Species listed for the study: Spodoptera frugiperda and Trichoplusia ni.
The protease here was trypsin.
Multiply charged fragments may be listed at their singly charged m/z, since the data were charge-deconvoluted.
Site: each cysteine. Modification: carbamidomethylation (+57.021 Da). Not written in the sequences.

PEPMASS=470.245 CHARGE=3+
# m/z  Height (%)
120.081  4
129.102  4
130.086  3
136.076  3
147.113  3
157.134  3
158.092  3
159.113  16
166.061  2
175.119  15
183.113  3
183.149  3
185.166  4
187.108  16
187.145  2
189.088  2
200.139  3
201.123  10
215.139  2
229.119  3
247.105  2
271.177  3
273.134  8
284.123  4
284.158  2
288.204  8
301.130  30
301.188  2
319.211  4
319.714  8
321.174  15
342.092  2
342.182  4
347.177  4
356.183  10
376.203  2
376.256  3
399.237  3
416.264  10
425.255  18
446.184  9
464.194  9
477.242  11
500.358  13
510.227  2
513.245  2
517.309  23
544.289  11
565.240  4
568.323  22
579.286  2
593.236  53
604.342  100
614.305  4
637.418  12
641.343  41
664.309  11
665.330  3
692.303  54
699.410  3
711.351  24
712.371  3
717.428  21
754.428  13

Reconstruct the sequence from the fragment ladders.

Precursor (3+) at m/z 470.245: neutral mass 1407.713 Da.

y ladder (C-terminus first), start = water + proton (19.018):
y1 175.119: +156.101 = R
y2 288.204: +113.085 = L/I
y3 416.264: +128.060 = Q
y4 517.309: +101.045 = T
y5 604.342: +87.033 = S
y6 717.428: +113.086 = L/I
Subtract the last y ion from the whole peptide (MH+): 691.29 = a gap that this step does not resolve

We read the b series from the N-terminus, starting from a proton (1.007):
b2 301.130: +300.123 = a gap that could be H + Y, or N + W
b3 464.194: +163.064 = Y
b4 593.236: +129.042 = E
b5 692.303: +99.067 = V

What the steps support is [300.123 Da]YEVLSTQLR; they leave the rest open. Leu and Ile weigh the same, so both are written L.

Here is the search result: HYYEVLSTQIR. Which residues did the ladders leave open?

- HY: calculated 300.122, observed 300.123
The whole peptide comes to 1407.715 Da, against 1407.713 measured.

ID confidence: 0.99
Fragment matches:
- 136.076: imm. Y
- 158.092: y1-NH3
- 175.119: y1
- 183.113: internal LS-H2O
- 189.088: internal ST
- 201.123: internal LS
- 229.119: internal EV
- 271.177: y2-NH3
- 273.134: a2
- 288.204: y2
- 301.130: b2
- 399.237: y3-NH3
- 416.264: y3
- 446.184: b3-H2O
- 464.194: b3
- 517.309: y4
- 565.240: a4
- 593.236: b4
- 604.342: y5
- 664.309: a5
- 692.303: b5
- 699.410: y6-H2O
- 717.428: y6